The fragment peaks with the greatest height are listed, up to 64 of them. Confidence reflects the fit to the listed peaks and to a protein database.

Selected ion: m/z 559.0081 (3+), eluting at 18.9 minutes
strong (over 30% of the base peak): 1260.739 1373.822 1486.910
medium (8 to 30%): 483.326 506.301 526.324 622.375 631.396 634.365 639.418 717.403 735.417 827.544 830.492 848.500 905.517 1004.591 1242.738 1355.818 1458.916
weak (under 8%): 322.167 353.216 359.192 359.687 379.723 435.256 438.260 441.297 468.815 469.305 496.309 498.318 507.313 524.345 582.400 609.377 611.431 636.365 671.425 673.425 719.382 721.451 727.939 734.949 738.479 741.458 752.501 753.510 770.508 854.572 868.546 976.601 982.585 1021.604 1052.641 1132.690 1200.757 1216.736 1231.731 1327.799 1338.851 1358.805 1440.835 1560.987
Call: HALLAQTLGVKQLIVA
Chance of being right: 99%
Elemental formula: C77H135N21O20 | Explained intensity: 72% | Backbone bonds with an ion: 10 of 15 | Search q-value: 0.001 | Taxon: Caenorhabditis elegans | Precursor neutral mass: 1674.002 Da | Stretches of unproven order: H1-A5, V15-A16
Explained peaks: 483.326 is internal KQLI, 506.301 is b5, 526.324 is y5-NH3, 634.365 is b6, 717.403 is b7-H2O, 734.949 is b14-H2O 2+, 735.417 is b7, 770.508 is y7, 827.544 is y8, 830.492 is b8-H2O, 848.500 is b8, 905.517 is b9, 1004.591 is b10, 1132.690 is b11, 1242.738 is b12-H2O, 1260.739 is b12, 1355.818 is b13-H2O, 1373.822 is b13, 1458.916 is a14, 1486.910 is b14

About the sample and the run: Origin (species): Caenorhabditis elegans. The study tests whether the C. elegans METTL13 ortholog METL-13 methylates elongation factor EEF-1A at the N-terminal G2 and at K55, as the human enzyme does. EEF-1A was enriched from wild-type and metl-13(tm6870) mutant worm extracts, and its methylation was measured by LC-MS/MS. Proteolytic enzyme: Glu-C.